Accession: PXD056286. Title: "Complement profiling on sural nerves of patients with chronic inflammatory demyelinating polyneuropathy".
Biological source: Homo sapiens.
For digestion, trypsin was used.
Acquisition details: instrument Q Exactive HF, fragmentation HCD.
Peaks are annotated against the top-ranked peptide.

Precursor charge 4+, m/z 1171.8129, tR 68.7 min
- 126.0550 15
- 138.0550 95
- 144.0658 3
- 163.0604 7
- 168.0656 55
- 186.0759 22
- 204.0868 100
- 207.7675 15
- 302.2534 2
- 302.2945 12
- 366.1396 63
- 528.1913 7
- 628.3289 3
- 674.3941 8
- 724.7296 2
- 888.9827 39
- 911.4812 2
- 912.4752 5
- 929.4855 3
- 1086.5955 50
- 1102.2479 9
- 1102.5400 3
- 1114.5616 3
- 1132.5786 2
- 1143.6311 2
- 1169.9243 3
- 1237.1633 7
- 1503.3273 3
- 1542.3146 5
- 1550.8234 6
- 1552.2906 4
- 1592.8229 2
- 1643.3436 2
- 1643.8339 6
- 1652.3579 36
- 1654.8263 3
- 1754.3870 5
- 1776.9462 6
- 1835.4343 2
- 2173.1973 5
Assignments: nothing assigned
Peptide call: unidentified
Observed mass: 4683.222 Da